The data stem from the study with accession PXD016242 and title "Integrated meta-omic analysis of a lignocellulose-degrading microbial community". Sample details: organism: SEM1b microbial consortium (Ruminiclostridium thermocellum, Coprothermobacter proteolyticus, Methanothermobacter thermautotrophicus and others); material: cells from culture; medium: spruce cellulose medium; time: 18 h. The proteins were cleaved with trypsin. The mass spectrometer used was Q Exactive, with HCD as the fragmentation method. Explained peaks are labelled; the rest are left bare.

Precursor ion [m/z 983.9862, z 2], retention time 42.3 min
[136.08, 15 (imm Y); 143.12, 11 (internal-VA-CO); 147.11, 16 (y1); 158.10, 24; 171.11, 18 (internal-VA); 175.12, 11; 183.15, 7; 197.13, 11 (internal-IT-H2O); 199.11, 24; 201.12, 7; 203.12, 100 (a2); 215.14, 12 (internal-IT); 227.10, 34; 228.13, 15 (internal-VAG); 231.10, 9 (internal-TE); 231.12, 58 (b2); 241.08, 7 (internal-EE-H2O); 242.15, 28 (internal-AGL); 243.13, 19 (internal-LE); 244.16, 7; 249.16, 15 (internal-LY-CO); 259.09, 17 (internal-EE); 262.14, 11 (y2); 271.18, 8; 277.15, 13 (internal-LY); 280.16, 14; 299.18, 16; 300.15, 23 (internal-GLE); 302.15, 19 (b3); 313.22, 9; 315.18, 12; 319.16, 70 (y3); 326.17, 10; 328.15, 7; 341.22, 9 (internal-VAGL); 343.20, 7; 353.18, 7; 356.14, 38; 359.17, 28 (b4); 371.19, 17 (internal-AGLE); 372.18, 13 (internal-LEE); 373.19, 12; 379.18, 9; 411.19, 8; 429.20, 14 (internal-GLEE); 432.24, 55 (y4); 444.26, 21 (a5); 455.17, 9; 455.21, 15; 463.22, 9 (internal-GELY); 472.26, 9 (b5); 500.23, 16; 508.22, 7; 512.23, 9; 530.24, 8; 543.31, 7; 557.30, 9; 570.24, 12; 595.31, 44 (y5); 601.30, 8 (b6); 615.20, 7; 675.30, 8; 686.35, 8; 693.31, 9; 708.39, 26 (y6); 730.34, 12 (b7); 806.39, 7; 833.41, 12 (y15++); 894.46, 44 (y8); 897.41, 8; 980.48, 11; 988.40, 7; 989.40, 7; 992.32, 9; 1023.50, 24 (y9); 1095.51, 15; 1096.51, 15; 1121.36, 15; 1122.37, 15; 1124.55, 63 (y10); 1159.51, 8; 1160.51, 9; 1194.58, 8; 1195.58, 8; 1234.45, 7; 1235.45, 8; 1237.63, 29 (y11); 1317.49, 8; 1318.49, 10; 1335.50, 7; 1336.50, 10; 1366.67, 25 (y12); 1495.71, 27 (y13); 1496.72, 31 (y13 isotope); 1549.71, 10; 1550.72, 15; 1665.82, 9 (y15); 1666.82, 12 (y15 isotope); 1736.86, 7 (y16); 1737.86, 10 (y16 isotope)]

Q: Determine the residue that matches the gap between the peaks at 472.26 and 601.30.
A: Gap: 129.04 | Match: glutamate (E) | Residue mass: 129.04

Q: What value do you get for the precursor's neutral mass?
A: 1965.958 Da, the result of (m/z minus 1.00728) times 2.

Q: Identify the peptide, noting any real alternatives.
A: MVAGLEEITEGELYIGDK
Assignment confidence: almost certain, 99%
Lower-ranked matches: none

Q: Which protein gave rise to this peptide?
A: ABC transporter related protein (Cthe_1862, A3DGK4, Acetivibrio thermocellus), residues 49 to 66.